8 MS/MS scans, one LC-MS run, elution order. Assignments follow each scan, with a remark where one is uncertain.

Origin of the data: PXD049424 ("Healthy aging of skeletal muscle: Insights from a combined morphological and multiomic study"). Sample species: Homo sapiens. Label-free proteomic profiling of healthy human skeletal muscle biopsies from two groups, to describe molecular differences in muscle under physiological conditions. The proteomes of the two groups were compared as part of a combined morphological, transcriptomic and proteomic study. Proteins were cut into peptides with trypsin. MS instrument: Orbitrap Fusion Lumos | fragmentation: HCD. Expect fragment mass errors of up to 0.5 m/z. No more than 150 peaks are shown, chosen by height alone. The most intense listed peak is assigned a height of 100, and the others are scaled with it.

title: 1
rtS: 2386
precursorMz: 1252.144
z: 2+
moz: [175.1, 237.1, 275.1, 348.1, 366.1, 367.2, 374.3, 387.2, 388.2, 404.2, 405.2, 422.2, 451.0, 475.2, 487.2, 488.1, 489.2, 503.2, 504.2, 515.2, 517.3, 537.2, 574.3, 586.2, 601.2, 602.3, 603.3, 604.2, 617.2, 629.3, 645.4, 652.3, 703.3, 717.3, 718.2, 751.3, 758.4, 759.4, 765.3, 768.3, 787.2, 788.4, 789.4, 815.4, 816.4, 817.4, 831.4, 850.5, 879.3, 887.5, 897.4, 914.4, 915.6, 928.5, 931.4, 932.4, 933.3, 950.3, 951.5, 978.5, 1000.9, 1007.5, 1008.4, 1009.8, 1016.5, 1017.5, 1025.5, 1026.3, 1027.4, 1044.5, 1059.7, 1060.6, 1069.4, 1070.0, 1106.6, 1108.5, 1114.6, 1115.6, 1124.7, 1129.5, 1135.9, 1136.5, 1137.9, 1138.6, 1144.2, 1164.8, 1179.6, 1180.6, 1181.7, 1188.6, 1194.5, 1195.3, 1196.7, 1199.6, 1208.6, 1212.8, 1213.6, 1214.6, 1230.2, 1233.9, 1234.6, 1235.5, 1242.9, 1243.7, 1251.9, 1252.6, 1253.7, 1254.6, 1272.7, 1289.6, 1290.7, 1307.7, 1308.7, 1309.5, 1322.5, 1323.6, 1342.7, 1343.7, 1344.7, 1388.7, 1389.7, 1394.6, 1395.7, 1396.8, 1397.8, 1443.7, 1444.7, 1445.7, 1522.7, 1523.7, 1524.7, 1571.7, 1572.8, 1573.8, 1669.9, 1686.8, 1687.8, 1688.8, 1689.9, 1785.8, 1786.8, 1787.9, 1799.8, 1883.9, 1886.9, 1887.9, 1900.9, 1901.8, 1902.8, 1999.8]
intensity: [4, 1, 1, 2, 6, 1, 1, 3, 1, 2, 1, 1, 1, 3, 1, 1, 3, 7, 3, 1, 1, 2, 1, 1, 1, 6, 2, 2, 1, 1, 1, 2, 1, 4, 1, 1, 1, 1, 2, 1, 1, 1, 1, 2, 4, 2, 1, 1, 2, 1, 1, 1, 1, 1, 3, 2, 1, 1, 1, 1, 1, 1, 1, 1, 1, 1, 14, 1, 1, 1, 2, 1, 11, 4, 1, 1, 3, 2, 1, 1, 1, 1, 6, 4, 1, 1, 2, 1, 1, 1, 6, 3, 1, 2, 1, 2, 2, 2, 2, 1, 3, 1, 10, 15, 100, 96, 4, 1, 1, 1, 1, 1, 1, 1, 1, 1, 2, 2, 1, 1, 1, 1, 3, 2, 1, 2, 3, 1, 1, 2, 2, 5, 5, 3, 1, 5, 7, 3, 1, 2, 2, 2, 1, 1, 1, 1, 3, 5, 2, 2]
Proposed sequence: DLHHVDVDKTEVSLVWNKPDR as its M+1 isotope (99%)
Molecular formula: C110H172N32O35
Matched intensity: 29%
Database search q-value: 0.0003
Peak assignments:
- 175.1: y1
- 348.1: b3-H2O
- 366.1: b3
- 367.2: b3 isotope
- 387.2: y3
- 388.2: y3 isotope
- 475.2: a4
- 503.2: b4
- 504.2: b4 isotope
- 515.2: y4
- 574.3: a5
- 602.3: b5
- 603.3: b5 isotope
- 629.3: y5
- 717.3: b6
- 718.2: b6 isotope
- 788.4: a7
- 815.4: y6
- 816.4: b7
- 817.4: b7 isotope
- 897.4: y7-NH3
- 914.4: y7
- 915.6: y7 isotope
- 931.4: b8
- 932.4: b8 isotope
- 1027.4: y8
- 1069.4: y18²⁺
- 1114.6: y9
- 1115.6: y9 isotope
- 1137.9: y19²⁺
- 1194.5: y20²⁺
- 1213.6: y10
- 1214.6: y10 isotope
- 1242.9: prec-H2O²⁺
- 1289.6: b11
- 1290.7: b11 isotope
- 1342.7: y11
- 1343.7: y11 isotope
- 1388.7: b12
- 1443.7: y12
- 1571.7: y13
- 1572.8: y13 isotope
- 1686.8: y14
- 1687.8: b15
- 1688.8: b15 isotope
- 1785.8: y15
- 1786.8: y15 isotope
- 1883.9: y16-NH3
- 1900.9: y16

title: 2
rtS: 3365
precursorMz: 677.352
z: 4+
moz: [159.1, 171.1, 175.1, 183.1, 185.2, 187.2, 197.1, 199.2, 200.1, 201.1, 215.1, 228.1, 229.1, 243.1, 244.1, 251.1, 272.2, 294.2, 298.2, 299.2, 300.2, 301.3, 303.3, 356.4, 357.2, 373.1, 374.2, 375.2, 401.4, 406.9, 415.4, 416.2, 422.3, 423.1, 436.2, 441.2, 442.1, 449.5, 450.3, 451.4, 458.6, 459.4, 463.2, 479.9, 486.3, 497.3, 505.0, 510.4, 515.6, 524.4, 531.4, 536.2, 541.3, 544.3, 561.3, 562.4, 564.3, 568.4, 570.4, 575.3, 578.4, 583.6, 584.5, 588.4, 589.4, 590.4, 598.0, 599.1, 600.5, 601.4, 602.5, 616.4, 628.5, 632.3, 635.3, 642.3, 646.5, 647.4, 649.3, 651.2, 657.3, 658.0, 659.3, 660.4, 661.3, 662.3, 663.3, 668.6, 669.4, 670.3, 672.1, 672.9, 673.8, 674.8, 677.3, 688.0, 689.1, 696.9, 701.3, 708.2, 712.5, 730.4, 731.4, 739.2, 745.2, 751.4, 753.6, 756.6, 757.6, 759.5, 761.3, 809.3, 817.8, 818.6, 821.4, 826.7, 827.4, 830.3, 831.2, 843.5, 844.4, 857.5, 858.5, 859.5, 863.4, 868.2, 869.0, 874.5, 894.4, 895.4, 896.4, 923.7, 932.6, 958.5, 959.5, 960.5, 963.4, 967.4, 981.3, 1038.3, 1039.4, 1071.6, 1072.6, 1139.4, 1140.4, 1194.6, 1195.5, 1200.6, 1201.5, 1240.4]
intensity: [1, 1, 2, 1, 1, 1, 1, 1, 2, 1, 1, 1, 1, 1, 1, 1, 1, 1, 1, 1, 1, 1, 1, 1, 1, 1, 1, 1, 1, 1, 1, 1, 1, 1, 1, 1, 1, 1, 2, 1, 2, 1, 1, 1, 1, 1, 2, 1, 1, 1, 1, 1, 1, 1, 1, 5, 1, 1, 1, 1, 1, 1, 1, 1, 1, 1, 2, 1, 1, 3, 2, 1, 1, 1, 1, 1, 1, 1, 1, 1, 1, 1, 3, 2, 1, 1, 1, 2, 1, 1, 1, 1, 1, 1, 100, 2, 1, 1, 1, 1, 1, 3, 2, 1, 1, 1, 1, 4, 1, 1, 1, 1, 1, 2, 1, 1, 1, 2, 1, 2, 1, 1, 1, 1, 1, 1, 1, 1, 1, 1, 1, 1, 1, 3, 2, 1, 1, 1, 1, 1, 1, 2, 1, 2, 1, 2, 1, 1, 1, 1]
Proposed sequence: NLAHQHQSMFPTLEIDIEGQLKR as its M+1 isotope (90%)
Molecular formula: C118H189N35O36S
Matched intensity: 20%
Peak assignments:
- 175.1: y1
- 200.1: a2
- 228.1: b2
- 299.2: b3
- 303.3: y2
- 415.4: b7²⁺
- 436.2: b4
- 505.0: y13³⁺
- 524.4: b9²⁺
- 544.3: y4
- 564.3: b5
- 601.4: y5
- 646.5: b11²⁺
- 657.3: y11²⁺
- 688.0: b12-H2O²⁺
- 696.9: b12²⁺
- 701.3: b6
- 712.5: y6-H2O
- 730.4: y6
- 731.4: y6 isotope
- 753.6: b13²⁺
- 756.6: y13²⁺
- 830.3: y14²⁺
- 843.5: y7
- 844.4: y7 isotope
- 874.5: b15²⁺
- 895.4: y15²⁺
- 958.5: y8
- 959.5: y8 isotope
- 1071.6: y9
- 1072.6: y9 isotope
- 1194.6: b10
- 1195.5: b10 isotope
- 1200.6: y10
- 1201.5: y10 isotope

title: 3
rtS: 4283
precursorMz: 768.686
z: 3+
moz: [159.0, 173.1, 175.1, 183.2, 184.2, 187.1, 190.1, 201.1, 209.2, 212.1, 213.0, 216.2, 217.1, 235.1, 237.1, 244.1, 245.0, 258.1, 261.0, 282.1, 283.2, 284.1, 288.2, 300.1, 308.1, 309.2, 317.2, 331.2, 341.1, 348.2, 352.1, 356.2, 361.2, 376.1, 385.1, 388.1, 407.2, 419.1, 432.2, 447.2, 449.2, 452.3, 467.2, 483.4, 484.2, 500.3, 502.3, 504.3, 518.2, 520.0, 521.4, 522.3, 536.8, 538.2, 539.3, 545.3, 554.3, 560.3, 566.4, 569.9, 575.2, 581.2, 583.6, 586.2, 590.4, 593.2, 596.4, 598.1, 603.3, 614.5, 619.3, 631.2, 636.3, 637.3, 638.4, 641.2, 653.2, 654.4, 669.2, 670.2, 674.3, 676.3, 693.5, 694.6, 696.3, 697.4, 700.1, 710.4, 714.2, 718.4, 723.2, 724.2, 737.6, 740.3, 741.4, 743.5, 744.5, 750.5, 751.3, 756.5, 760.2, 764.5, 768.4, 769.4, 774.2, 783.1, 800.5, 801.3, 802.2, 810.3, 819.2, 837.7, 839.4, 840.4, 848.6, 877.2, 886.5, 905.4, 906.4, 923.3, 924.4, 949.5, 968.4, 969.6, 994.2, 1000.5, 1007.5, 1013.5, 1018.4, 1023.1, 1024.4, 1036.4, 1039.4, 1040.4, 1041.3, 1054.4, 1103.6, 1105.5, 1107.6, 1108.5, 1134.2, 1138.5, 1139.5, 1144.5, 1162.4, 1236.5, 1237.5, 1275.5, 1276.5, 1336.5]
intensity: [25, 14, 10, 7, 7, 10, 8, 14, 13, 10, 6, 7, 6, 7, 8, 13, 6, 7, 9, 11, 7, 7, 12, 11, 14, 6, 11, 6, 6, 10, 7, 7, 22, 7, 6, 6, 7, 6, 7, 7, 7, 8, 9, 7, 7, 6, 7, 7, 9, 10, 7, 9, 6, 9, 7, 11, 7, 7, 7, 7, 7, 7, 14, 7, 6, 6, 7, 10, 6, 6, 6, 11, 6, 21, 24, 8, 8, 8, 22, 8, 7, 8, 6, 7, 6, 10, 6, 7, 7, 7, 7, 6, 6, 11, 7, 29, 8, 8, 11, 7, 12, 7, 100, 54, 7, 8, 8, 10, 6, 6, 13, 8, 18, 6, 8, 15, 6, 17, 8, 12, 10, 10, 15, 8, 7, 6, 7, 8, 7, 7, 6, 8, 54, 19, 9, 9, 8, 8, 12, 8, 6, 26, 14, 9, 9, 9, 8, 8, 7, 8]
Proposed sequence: LDNC[+47.9847]HSTPLHVAEYMLDAAR (85%)
Molecular formula: C96H150N28O34S2
Matched intensity: 25%
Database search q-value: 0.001
Peak assignments:
- 159.0: y3²⁺
- 175.1: y1
- 201.1: a2
- 300.1: y3-NH3
- 317.2: y3
- 432.2: y4
- 545.3: y5
- 569.9: y10²⁺
- 631.2: b5
- 638.4: y11²⁺
- 669.2: b12²⁺
- 676.3: y6
- 743.5: y13²⁺
- 819.2: b7
- 839.4: y7
- 840.4: y7 isotope
- 968.4: y8
- 969.6: y8 isotope
- 1039.4: y9
- 1040.4: y9 isotope
- 1138.5: y10
- 1139.5: y10 isotope
- 1275.5: y11
- 1276.5: y11 isotope
- 1336.5: b12

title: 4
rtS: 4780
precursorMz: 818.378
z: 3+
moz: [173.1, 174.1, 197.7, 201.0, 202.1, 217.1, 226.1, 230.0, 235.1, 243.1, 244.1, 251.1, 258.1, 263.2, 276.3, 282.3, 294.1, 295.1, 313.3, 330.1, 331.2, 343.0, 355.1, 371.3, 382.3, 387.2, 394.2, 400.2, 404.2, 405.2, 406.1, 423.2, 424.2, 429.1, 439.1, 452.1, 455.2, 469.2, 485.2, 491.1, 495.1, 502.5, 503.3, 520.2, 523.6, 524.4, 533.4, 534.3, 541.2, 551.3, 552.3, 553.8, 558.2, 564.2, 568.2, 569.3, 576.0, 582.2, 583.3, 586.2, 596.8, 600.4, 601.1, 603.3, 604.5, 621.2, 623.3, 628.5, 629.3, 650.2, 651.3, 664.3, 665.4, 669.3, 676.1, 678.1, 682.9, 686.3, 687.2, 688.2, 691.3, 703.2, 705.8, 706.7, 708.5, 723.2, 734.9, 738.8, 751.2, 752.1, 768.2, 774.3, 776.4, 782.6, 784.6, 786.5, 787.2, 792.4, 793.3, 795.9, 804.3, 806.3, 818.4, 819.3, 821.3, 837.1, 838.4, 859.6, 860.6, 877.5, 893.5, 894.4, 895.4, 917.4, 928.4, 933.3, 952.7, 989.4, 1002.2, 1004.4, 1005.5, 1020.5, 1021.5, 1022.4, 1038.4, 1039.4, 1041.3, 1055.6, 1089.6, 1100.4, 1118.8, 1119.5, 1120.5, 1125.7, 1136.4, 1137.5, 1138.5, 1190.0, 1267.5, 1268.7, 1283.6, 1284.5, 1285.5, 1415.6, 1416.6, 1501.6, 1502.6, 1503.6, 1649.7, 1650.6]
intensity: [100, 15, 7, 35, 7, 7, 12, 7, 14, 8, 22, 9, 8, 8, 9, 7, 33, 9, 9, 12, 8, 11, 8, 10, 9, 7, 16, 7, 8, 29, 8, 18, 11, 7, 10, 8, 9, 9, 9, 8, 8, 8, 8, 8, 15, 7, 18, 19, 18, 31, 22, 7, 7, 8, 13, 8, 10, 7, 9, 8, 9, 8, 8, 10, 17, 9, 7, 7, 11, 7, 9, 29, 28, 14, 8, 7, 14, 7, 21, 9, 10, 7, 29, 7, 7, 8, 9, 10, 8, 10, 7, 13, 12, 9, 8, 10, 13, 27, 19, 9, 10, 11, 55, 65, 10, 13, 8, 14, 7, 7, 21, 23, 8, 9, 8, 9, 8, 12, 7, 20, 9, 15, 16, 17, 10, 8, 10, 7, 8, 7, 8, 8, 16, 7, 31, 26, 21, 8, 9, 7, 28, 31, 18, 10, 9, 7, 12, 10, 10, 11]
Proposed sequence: TVEGGSSSVFSMFDQ[+0.9840]TQIQEFK (45%); TVEGGSSSVFSMFDQTQ[+0.9840]IQEFK (40%); TVEGGSSSVFSMFDQTQIQ[+0.9840]EFK (10%)
Peak assignments under the best match:
- 173.1: a2
- 201.0: b2
- 294.1: y2
- 330.1: b3
- 387.2: b4
- 423.2: y3
- 520.2: b11²⁺
- 551.3: y4
- 664.3: y5
- 687.2: b8-H2O
- 688.2: b8-H2O isotope
- 708.5: y11²⁺
- 752.1: y12²⁺
- 776.4: a9
- 792.4: y6
- 804.3: b9
- 893.5: y7
- 1004.4: y8-H2O
- 1022.4: y8
- 1038.4: b11
- 1039.4: b11 isotope
- 1119.5: y9-H2O
- 1120.5: y9-NH3
- 1137.5: y9
- 1138.5: y9 isotope
- 1267.5: y10-NH3
- 1268.7: y10-NH3 isotope
- 1284.5: y10
- 1285.5: y10 isotope
- 1415.6: y11
- 1416.6: y11 isotope
- 1502.6: y12
- 1503.6: y12 isotope
- 1649.7: y13
- 1650.6: y13 isotope

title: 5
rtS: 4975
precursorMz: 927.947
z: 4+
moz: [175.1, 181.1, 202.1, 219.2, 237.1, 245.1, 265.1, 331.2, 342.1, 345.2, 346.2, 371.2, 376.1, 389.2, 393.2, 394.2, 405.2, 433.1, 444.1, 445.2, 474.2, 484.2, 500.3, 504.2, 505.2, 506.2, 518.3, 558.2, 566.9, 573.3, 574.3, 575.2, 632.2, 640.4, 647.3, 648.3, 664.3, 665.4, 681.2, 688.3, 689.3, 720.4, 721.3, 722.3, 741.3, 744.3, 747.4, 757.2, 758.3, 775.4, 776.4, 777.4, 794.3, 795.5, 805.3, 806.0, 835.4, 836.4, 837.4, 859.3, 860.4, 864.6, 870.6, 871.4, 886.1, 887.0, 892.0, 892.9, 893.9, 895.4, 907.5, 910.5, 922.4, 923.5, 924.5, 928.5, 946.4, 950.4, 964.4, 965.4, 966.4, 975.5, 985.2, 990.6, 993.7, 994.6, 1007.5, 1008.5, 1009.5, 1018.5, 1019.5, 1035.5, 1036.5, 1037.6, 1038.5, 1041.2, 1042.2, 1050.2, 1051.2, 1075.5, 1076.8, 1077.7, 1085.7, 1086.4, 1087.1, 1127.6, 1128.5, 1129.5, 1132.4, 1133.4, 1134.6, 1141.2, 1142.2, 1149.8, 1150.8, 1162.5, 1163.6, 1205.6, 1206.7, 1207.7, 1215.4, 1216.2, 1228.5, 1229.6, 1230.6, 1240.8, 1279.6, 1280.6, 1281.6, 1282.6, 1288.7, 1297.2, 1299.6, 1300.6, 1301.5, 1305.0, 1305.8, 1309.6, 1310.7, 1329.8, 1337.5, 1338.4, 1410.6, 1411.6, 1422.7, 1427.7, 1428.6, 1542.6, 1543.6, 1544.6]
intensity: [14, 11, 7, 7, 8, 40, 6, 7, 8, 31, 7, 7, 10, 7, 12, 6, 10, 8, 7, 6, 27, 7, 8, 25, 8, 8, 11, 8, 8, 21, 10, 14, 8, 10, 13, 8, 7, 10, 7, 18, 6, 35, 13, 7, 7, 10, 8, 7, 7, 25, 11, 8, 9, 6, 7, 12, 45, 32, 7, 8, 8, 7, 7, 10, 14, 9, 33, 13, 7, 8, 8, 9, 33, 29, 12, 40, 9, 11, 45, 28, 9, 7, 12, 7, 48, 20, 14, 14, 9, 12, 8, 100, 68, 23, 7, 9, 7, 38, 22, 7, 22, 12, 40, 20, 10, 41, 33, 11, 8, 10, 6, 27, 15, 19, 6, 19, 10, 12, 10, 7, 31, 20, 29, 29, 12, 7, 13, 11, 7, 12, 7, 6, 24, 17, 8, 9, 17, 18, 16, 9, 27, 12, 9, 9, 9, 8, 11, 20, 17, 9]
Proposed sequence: KIEFEQFLPM[+15.9949]MQAISNNKDQ[+0.9840]ATYEDFVEGLR (40%); KIEFEQFLPM[+15.9949]MQ[+0.9840]AISNNKDQATYEDFVEGLR (20%); KIEFEQFLPM[+15.9949]MQAISN[+0.9840]NKDQATYEDFVEGLR (10%); KIEFEQ[+0.9840]FLP[+15.9949]MMQAISNNKDQATYEDFVEGLR (10%)
Peak assignments under the best match:
- 175.1: y1
- 345.2: y3
- 371.2: b3
- 474.2: y4
- 500.3: b4-H2O
- 518.3: b4 or b8²⁺
- 566.9: b9²⁺
- 573.3: y5
- 574.3: y5 isotope
- 640.4: b10²⁺
- 647.3: b5
- 720.4: y6
- 721.3: y6 isotope
- 747.4: a6
- 758.3: b6-NH3
- 775.4: b6
- 776.4: b6 isotope
- 835.4: y7
- 892.0: y23³⁺
- 922.4: b7
- 946.4: y8-H2O
- 950.4: y16²⁺
- 964.4: y8
- 965.4: y8 isotope
- 993.7: y17²⁺
- 1007.5: a8
- 1018.5: b8-NH3
- 1035.5: b8
- 1036.5: b8 isotope
- 1050.2: y18²⁺
- 1085.7: y19²⁺
- 1127.6: y9
- 1128.5: y9 isotope
- 1205.6: b20²⁺
- 1215.4: y21²⁺
- 1228.5: y10
- 1279.6: b10
- 1280.6: b10 isotope
- 1282.6: b22-H2O²⁺ or y11-NH3
- 1299.6: y11
- 1300.6: y11 isotope
- 1410.6: b11 or y12-H2O
- 1428.6: y12

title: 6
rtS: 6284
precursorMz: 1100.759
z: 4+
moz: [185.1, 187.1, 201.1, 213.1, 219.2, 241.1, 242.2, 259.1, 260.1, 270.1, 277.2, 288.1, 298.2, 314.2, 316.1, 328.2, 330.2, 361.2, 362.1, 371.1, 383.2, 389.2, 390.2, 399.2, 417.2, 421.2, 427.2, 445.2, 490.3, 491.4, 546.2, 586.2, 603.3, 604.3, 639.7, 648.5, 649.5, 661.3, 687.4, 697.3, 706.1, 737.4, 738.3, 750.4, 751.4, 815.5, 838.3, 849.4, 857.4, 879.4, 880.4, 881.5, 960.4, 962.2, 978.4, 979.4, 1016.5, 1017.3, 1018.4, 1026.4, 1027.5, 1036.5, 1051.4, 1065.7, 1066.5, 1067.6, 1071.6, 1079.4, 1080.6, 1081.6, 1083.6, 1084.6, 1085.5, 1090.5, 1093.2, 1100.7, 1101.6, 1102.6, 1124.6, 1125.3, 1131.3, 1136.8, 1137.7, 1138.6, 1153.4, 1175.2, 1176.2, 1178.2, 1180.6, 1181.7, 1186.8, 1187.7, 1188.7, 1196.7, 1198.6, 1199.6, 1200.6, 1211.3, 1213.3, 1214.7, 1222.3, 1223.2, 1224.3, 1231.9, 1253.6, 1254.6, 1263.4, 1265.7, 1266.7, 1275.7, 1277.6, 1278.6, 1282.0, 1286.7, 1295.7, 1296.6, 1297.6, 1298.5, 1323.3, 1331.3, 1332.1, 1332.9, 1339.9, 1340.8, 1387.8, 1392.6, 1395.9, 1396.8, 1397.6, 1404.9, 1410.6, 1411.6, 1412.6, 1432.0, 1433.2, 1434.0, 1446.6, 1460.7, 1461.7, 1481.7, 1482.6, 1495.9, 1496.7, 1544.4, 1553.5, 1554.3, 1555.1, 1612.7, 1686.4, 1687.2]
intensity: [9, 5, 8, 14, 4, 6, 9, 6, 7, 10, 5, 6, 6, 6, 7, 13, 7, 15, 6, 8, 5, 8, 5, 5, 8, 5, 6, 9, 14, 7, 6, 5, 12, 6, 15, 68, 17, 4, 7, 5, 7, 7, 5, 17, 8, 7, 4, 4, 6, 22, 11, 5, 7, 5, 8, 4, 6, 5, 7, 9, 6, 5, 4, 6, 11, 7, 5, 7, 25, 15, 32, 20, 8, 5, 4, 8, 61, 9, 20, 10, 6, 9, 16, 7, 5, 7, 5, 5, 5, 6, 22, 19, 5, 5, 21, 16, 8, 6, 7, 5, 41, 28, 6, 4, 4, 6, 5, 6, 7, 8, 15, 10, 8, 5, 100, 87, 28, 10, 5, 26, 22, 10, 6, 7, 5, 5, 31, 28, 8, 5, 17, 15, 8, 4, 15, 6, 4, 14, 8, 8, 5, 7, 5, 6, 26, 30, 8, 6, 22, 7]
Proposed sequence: LKPESMYETWEDD[-18.0106]MDGIHIVAFAEEADPDGFEFLETLK (35%); LKPESMYETWED[-18.0106]DMDGIHIVAFAEEADPDGFEFLETLK (35%); LKPESMYETWE[-18.0106]DDMDGIHIVAFAEEADPDGFEFLETLK (10%)
Peak assignments under the best match:
- 242.2: b2
- 260.1: y2
- 361.2: y3
- 490.3: y4
- 603.3: y5
- 604.3: y5 isotope
- 648.5: y11²⁺
- 750.4: y6
- 751.4: y6 isotope
- 849.4: b7
- 879.4: y7
- 880.4: y7 isotope
- 960.4: b8-H2O
- 978.4: b8
- 1026.4: y8
- 1027.5: y8 isotope
- 1066.5: y9-NH3
- 1067.6: y9-NH3 isotope
- 1079.4: b9
- 1080.6: b18²⁺
- 1083.6: y9
- 1084.6: y9 isotope
- 1186.8: b20²⁺
- 1198.6: y10
- 1199.6: y10 isotope
- 1222.3: b21²⁺
- 1277.6: y11-H2O
- 1295.7: y11 or b22²⁺
- 1331.3: b23²⁺
- 1395.9: b24²⁺
- 1410.6: y12
- 1411.6: y12 isotope
- 1481.7: y13
- 1482.6: y13 isotope
- 1553.5: b27²⁺

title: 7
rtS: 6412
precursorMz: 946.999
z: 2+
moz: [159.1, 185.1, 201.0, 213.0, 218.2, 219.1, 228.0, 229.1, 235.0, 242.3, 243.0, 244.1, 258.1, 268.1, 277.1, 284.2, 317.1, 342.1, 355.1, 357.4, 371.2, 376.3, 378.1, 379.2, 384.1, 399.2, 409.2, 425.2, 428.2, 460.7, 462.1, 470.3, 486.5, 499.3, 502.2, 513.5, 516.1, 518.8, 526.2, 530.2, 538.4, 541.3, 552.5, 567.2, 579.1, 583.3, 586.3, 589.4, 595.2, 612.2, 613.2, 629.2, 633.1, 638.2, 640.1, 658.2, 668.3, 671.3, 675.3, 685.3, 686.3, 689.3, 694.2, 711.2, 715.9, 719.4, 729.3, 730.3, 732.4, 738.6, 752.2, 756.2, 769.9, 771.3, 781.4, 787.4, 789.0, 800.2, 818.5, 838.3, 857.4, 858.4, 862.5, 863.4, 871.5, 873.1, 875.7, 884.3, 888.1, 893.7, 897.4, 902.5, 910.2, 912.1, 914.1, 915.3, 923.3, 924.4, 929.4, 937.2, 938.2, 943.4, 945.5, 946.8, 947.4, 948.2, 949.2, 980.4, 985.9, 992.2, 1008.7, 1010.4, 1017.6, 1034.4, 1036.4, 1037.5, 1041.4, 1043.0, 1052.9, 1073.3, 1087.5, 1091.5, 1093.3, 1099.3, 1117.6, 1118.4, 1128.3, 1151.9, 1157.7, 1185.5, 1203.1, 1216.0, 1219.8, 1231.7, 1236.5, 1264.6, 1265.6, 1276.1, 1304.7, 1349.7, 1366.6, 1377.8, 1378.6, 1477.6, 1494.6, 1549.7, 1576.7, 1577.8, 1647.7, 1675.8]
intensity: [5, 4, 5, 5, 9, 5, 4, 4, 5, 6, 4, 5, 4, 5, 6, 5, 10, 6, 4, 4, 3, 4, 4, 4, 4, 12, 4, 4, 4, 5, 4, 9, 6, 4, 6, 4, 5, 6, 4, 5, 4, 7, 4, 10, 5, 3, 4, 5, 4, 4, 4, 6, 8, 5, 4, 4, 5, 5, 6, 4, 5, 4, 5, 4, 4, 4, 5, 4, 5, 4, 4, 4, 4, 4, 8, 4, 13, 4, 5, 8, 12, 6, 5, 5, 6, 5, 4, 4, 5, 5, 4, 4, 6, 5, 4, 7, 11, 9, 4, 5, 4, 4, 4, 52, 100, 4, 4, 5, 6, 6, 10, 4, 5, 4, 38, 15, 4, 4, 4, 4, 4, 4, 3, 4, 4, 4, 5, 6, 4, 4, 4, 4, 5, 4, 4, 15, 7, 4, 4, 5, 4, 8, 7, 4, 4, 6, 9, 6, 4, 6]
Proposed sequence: [+27.9949]-RVDFETFLPMLQAVAK (70%)
Peak assignments:
- 185.1: b1
- 218.2: y2
- 284.2: b2
- 317.1: y3
- 399.2: b3
- 499.3: y5-NH3
- 658.2: b5-NH3
- 675.3: b5
- 789.0: b13²⁺
- 857.4: y8
- 858.4: y8 isotope
- 923.3: b7
- 1036.4: b8
- 1037.5: b8 isotope
- 1117.6: y10
- 1264.6: b10
- 1265.6: b10 isotope
- 1576.7: b13
- 1577.8: b13 isotope
- 1675.8: b14

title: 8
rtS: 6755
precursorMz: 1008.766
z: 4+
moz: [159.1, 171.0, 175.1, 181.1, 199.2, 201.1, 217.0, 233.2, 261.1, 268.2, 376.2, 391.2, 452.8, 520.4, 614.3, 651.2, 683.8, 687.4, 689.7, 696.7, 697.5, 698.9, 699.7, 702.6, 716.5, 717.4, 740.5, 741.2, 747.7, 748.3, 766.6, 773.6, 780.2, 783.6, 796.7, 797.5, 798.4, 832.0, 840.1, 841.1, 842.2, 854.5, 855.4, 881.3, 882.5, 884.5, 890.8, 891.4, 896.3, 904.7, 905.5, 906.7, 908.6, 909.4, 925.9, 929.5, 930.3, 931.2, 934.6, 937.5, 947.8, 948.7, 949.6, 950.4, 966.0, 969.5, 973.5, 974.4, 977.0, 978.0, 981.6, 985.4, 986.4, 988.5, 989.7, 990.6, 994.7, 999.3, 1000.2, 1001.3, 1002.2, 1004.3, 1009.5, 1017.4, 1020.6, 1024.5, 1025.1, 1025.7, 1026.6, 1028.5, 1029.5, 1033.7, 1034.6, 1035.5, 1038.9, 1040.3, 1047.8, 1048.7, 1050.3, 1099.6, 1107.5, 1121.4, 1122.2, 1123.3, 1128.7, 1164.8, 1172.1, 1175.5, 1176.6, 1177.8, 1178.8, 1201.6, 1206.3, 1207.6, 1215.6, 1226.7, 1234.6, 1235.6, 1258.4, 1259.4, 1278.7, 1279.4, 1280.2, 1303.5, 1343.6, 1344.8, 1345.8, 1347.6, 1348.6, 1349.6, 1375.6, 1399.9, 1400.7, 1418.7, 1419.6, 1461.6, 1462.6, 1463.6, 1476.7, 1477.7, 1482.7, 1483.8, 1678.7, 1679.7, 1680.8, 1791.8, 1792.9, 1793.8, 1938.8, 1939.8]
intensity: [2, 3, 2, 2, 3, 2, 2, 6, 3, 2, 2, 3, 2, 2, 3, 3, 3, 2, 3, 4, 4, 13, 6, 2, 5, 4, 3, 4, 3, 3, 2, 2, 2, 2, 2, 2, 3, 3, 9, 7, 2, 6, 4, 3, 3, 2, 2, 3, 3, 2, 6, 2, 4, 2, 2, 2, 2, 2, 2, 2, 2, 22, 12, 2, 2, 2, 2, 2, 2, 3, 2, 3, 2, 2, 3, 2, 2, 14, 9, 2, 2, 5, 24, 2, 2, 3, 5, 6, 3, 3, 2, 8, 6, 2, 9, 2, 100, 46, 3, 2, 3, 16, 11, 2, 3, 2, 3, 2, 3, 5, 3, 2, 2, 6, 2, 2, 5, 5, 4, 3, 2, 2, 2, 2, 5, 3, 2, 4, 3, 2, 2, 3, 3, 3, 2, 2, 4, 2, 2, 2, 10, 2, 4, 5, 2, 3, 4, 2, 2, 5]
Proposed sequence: LFDQFFGEHLLESDLFPTS[+27.9949]TSLSPFYLRPPSFLR (45%); LFDQFFGEHLLESDLFPTSTS[+27.9949]LSPFYLRPPSFLR (25%); LFDQFFGEHLLESDLFPT[+27.9949]STSLSPFYLRPPSFLR (10%)
Peak assignments under the best match:
- 175.1: y1
- 261.1: b2
- 651.2: b5
- 698.9: y18³⁺
- 798.4: b6
- 840.1: b14²⁺ or y14²⁺
- 948.7: y16²⁺
- 985.4: y8
- 986.4: y8 isotope
- 999.3: y17²⁺
- 1038.9: y18-NH3²⁺ or y18-H2O²⁺
- 1047.8: y18²⁺
- 1121.4: b9
- 1122.2: b9 isotope
- 1234.6: b10
- 1235.6: b10 isotope
- 1347.6: b11
- 1348.6: b11 isotope
- 1476.7: b12
- 1477.7: b12 isotope
- 1678.7: b14
- 1679.7: y14
- 1680.8: y14 isotope
- 1791.8: b15
- 1938.8: b16